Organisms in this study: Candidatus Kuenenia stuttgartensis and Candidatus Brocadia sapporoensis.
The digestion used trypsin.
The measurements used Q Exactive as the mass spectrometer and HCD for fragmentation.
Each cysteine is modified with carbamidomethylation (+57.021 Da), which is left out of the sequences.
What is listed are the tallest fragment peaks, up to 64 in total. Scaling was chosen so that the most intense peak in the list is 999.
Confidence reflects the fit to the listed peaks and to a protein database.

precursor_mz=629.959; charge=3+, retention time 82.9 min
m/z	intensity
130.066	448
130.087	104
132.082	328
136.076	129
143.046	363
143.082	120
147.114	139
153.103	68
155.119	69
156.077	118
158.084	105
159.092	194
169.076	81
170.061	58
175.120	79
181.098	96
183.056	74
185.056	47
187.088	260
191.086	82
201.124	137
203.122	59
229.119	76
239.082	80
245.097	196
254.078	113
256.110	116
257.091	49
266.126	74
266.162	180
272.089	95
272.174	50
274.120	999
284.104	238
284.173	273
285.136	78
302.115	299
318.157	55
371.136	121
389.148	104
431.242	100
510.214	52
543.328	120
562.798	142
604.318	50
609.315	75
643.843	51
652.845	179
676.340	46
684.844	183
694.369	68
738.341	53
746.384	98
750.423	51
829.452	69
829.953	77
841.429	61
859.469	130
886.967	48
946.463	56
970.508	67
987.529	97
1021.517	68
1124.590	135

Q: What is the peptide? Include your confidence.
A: DWSMPM[Oxidation]HQLDSLFHK
Match probability: 0.95

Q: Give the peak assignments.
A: y1 at 147.114; y2 at 284.173; y3 at 431.242; y6 at 746.384; y7 at 859.469; y8 at 987.529; y9 at 1124.590; y9++ at 562.798; y11++ at 684.844; b2 at 302.115; b3 at 389.148; y1-NH3 at 130.087; y2-H2O at 266.162; y8-NH3 at 970.508; y11-CH4SO++ at 652.845; b2-H2O at 284.104; b3-H2O at 371.136; a2 at 274.120; internal-SL at 201.124; internal-LD at 229.119; internal-PM[Oxidation] at 245.097; internal-HQ at 266.126; internal-FH at 285.136; internal-PM[Oxidation]HQ at 510.214; W immonium at 159.092

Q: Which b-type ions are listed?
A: b2 and b3.